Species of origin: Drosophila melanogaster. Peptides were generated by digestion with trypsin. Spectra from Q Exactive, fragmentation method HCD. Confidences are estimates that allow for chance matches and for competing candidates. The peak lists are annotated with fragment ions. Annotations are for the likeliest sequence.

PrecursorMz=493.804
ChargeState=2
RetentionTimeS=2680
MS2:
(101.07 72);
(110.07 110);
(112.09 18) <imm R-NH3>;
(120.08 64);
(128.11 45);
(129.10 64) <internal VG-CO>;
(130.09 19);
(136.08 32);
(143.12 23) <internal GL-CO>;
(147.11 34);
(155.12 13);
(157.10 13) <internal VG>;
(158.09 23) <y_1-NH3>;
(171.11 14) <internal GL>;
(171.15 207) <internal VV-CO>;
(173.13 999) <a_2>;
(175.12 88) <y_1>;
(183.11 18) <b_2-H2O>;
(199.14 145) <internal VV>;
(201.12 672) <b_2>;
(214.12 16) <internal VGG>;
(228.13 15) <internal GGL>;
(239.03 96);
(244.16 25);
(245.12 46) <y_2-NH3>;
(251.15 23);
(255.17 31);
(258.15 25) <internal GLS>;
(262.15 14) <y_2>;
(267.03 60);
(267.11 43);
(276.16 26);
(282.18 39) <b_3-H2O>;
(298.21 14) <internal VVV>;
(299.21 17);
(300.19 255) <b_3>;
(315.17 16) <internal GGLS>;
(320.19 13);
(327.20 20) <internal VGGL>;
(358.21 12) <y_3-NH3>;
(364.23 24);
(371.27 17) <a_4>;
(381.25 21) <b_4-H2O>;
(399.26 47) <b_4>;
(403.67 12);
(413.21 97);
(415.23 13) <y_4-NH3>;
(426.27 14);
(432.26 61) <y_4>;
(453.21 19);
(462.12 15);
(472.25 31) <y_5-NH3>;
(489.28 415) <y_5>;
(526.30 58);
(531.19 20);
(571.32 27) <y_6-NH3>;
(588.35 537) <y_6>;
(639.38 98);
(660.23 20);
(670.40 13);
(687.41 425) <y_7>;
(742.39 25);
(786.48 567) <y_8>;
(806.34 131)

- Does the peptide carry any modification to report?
  No, none.

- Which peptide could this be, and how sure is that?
  TVVVVGGLSR (99%)

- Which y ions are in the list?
  y1, y2, y4, y5, y6, y7 and y8.